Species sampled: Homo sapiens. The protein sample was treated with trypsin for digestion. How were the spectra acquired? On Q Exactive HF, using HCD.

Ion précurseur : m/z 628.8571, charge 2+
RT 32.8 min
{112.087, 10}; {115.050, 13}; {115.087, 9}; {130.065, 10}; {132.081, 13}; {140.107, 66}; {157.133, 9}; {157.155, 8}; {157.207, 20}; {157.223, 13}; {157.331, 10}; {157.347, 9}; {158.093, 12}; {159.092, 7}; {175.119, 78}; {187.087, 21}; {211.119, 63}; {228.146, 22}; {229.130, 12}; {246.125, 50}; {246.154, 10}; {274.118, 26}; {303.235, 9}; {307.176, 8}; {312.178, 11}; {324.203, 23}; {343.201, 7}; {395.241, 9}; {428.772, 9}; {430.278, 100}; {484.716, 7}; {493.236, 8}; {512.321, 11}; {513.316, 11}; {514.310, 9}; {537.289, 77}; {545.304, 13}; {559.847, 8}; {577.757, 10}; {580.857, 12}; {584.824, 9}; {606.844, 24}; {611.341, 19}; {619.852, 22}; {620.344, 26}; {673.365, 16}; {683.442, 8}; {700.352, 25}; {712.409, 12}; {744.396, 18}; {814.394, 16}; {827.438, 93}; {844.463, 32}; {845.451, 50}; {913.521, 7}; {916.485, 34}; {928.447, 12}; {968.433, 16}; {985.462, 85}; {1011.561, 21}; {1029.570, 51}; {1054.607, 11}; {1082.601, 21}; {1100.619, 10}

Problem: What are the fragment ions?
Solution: y1+ = 175.119, y2+ = 246.154, y3+ = 430.278, y4+ = 545.304, y5+ = 673.365, y6+ = 744.396, y7+ = 845.451, y8+ = 916.485, y9+ = 1029.570, b2+ = 228.146, b5+ = 513.316, b7+ = 712.409, b8+ = 827.438, b9+ = 1011.561, b10+ = 1082.601, y1-NH3+ = 158.093, y2-NH3+ = 229.130, y10-NH3++ = 584.824, b2-NH3+ = 211.119, b3-NH3+ = 324.203, b4-NH3+ = 395.241, a10+ = 1054.607, p-H2O++ = 619.852, p-NH3++ = 620.344, imm. R-NH3 = 112.087

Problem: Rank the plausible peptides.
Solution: ARLATAQDK[Propionyl]AR - 0.90

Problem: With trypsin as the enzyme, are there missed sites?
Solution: 1 in total, after R2.

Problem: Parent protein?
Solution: Activator of basal transcription 1 (ABT1, Q9ULW3), residues 234 to 244.